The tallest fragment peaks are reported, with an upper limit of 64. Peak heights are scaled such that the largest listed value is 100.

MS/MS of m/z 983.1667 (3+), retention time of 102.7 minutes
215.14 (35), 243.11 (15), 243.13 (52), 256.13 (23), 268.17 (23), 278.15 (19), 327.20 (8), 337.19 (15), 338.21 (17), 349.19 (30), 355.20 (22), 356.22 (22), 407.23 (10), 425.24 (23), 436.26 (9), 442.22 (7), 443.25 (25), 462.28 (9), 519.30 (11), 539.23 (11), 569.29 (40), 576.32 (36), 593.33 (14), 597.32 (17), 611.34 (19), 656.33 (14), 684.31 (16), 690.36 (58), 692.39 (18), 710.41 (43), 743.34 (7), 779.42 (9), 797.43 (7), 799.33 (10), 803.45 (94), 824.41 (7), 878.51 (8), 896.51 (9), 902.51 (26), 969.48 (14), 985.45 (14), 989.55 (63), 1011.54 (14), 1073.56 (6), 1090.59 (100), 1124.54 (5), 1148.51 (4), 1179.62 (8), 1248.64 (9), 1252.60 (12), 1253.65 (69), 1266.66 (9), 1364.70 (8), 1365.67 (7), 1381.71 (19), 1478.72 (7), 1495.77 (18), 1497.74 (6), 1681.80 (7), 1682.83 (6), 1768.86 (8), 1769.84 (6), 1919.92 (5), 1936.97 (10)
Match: ELLSPAVSVDPASWNQYTSVLNGGLAMK
Posterior probability: 0.99
Competing matches: none
Elemental formula: C131H207N33O42S; Theoretical neutral mass: 2946.4797 Da; Error: -0.5 ppm; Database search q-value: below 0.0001; Precursor neutral mass: 2946.478 Da; Stretches of unproven order: E1-L2, P5-A6, P11-A12, M27-K28
Identified fragments: 215.14 -> a2, 243.11 -> int. NQ, 243.13 -> b2, 256.13 -> int. SPA, 268.17 -> int. PAV, 278.15 -> y2, 327.20 -> int. VLN, 338.21 -> b3-H2O, 349.19 -> y3, 355.20 -> int. SPAV, 356.22 -> b3, 425.24 -> b4-H2O, 443.25 -> b4, 462.28 -> y4, 519.30 -> y5, 569.29 -> int. PAVSVD, 576.32 -> y6, 593.33 -> b6-H2O, 611.34 -> b6, 684.31 -> int. PASWNQ, 690.36 -> y7, 692.39 -> b7-H2O, 710.41 -> b7, 797.43 -> b8, 803.45 -> y8, 896.51 -> b9, 902.51 -> y9, 989.55 -> y10, 1011.54 -> b10, 1073.56 -> y11-NH3, 1090.59 -> y11, 1179.62 -> b12, 1248.64 -> b13-H2O, 1253.65 -> y12, 1266.66 -> b13, 1364.70 -> y13-NH3, 1381.71 -> y13, 1478.72 -> y14-NH3, 1495.77 -> y14, 1768.86 -> y16, 1919.92 -> y18-NH3, 1936.97 -> y18

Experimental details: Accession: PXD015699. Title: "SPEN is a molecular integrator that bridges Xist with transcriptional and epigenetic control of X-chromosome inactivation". Source organism: Mus musculus. Sample conditions: material: nuclear extract; extract: GFP-trap immunoprecipitate. Protein cleavage by trypsin. Instrument: Q Exactive HF-X; fragmentation: HCD.